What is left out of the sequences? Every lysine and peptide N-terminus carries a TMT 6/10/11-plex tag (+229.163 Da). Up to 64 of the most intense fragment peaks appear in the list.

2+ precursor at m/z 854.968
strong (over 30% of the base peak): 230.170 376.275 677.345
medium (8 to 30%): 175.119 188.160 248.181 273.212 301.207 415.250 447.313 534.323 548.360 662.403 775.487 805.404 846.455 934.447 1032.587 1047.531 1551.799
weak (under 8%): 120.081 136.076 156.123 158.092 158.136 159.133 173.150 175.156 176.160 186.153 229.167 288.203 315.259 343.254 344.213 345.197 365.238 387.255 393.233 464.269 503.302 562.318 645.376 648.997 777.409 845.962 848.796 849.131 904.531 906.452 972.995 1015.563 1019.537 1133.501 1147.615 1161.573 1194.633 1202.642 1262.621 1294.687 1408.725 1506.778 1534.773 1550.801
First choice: ANFDQEINTAK
Confidence in the match: near certain, 99%
PTMs: only the fixed ones
Share of listed intensity explained: 73%
Bond coverage: 10 of 10
Taxon: Drosophila melanogaster
Neutral mass: 1707.921 Da
Peaks accounted for:
120.08 F immonium
230.17 intact tag
273.21 a1
301.21 b1
376.28 y1
387.26 a2
415.25 b2
447.31 y2
534.32 a3
548.36 y3
562.32 b3
645.38 y4-17
662.40 y4
677.35 b4
775.49 y5
777.41 a5
805.40 b5
845.96 precursor-18^2
846.46 precursor-17^2
904.53 y6
906.45 a6
934.45 b6
1015.56 y7-17
1019.54 a7
1032.59 y7
1047.53 b7
1147.62 y8
1161.57 b8
1262.62 b9
1294.69 y9
1408.73 y10

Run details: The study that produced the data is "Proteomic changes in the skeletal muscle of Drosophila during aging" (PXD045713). Species: Drosophila melanogaster. Experimental condition: run type: fraction series; strain: w1118; material: thorax (skeletal muscle), male; mixed conditions: age 1 week and 8 weeks; fraction: 13. enzyme=trypsin. Mass spectrometer Orbitrap Fusion, fragmentation HCD.